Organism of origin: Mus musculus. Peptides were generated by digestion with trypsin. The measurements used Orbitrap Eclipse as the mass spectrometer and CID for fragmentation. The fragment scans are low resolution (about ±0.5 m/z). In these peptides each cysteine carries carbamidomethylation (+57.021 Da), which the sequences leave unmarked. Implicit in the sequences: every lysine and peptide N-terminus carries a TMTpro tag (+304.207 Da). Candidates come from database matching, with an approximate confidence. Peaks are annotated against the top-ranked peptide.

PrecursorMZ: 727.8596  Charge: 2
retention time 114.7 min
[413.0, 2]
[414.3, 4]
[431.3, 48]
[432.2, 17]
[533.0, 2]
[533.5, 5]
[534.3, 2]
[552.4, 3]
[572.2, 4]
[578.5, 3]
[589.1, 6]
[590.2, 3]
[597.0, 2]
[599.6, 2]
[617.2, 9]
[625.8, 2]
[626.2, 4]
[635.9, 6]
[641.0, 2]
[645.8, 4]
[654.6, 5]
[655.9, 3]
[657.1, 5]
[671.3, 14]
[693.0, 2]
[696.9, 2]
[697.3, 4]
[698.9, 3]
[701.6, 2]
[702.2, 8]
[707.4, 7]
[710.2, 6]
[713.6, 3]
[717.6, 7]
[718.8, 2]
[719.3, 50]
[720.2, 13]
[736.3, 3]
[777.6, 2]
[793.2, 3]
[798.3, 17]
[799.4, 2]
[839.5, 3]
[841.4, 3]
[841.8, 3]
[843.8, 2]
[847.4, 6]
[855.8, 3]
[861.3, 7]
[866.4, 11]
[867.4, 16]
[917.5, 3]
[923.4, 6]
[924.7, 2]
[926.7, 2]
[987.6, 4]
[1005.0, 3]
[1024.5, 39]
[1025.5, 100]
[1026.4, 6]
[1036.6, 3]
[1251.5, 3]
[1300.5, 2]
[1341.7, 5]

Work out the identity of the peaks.
431.3 → y4
432.2 → y4 isotope
589.1 → y6
590.2 → y6 isotope
736.3 → y7
866.4 → b4
923.4 → b5
1024.5 → b6

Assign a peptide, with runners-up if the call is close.
DIWFGTPEGE
Probability: 0.98

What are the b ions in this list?
b4, b5 and b6.

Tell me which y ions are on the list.
y4, y6 and y7.

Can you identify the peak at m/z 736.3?
m/z 736.3 = y7; the last 7 residues (FGTPEGE), charge 1+.

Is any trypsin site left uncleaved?
Zero.